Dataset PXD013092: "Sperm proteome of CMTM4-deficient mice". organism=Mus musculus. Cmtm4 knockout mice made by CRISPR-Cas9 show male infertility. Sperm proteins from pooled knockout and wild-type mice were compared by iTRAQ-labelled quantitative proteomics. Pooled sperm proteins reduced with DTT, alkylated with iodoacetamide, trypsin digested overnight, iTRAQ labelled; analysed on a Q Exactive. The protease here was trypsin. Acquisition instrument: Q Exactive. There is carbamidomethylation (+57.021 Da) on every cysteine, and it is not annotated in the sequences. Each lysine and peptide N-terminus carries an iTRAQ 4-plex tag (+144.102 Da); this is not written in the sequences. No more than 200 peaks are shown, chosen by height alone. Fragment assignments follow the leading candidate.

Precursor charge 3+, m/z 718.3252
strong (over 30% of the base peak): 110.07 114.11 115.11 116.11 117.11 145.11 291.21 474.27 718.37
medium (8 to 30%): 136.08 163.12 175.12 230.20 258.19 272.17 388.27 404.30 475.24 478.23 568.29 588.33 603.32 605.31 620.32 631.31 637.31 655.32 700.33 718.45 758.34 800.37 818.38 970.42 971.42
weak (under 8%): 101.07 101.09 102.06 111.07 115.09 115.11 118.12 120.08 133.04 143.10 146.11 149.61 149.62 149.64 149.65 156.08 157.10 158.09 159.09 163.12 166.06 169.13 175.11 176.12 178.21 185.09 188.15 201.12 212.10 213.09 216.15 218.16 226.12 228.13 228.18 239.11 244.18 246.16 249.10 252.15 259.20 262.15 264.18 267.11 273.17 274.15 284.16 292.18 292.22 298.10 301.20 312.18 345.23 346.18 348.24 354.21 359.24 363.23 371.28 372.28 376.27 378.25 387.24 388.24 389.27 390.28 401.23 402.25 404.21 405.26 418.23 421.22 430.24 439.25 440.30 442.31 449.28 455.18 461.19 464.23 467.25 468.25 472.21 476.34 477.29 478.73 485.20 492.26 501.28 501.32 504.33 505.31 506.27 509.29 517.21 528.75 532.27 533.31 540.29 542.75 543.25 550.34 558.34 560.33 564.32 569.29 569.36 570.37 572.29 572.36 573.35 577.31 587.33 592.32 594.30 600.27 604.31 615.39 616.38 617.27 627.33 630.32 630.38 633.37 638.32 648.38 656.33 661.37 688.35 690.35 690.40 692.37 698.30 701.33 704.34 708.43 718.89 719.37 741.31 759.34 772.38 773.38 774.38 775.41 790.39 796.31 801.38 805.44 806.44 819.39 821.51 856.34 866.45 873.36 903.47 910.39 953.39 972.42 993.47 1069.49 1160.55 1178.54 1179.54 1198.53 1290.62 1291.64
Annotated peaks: 175.12 -> y1, 312.18 -> y2, 472.21 -> y3, 600.27 -> y4, 758.34 -> y6, 873.36 -> y7, 970.42 -> y8, 1069.49 -> y9, 1198.53 -> y10, 292.18 -> b1, 439.25 -> b2, 568.29 -> b3, 655.32 -> b4, 818.38 -> b5, 478.23 -> b6++, 542.75 -> b7++, 158.09 -> y1-NH3, 455.18 -> y3-NH3, 741.31 -> y6-NH3, 856.34 -> y7-NH3, 953.39 -> y8-NH3, 637.31 -> b4-H2O, 800.37 -> b5-H2O, 264.18 -> a1, 540.29 -> a3, 627.33 -> a4, 790.39 -> a5, 517.21 -> internal ESYH, 101.07 -> Imm-Q, 102.06 -> Imm-E, 110.07 -> Imm-H, 120.08 -> Imm-F, 133.04 -> Imm-C(cam), 136.08 -> Imm-Y, 145.11 -> whole tag, 114.11 -> reporter, 115.11 -> reporter, 115.11 -> reporter, 116.11 -> reporter, 117.11 -> reporter, 111.07 -> Imm-H isotope, 118.12 -> reporter isotope, 146.11 -> whole tag isotope, 176.12 -> y1 isotope, 478.73 -> b6++ isotope, 543.25 -> b7++ isotope, 569.29 -> b3 isotope, 638.32 -> b4-H2O isotope, 656.33 -> b4 isotope, 759.34 -> y6 isotope, 801.38 -> b5-H2O isotope, 819.39 -> b5 isotope, 971.42 -> y8 isotope, 972.42 -> y8 2nd isotope
Candidates, best first: {"FFESYHEVPDGTQCHR": "99%"}
Modified residues: only the fixed ones
Molecular formula: C92[13C]3H133N26[15N]O29S
Calculated mass: 2151.9554 Da
Precursor error: -0.8 ppm
Bond coverage: 14 of 15
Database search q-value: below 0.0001
Protein's organism: Mus musculus
Order not shown by the fragments: G11-T12